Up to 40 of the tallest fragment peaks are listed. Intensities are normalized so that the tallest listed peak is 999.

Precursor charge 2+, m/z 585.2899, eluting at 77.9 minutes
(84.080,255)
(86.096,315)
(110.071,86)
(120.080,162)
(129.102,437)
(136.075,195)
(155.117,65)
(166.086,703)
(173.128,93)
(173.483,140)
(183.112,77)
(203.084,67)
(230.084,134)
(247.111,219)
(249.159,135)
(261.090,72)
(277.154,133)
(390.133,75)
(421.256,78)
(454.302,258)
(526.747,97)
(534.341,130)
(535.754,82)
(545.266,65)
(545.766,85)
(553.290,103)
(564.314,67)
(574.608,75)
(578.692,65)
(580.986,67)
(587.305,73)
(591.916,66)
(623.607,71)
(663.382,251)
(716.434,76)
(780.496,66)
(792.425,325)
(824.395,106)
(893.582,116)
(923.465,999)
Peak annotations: 923.465 y7, 792.425 y6, 86.096 L/I immonium, 663.382 y5, 247.111 b2, 120.080 F immonium, 534.341 y4, 553.290 prec-CH4SO++, 526.747 b8++, 535.754 y8++, 421.256 y3, 183.112 b2-CH4SO, 390.133 internal-MEE
Leading candidate: VM(ox)MEEIFRV - 0.99
Chemical formula: C51H84N12O15S2; Cleavages seen: 7 of 8; Protein's organism: Homo sapiens; Measured neutral mass: 1168.565 Da

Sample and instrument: The biological material was derived from Homo sapiens. Conditions of this sample: run type: fraction series; strain: SK-N-MC expressing HLA-A*02:01; material: cells; health: Ewing sarcoma; treatment: interferon gamma; dose: 100 IU/mL; time: 24 h; extract: HLA class I peptides (bb7.2 immunoprecipitation); fraction: 3. A protease was not used on the sample before the peptides were measured. Instrument = Orbitrap Fusion; fragmentation = HCD.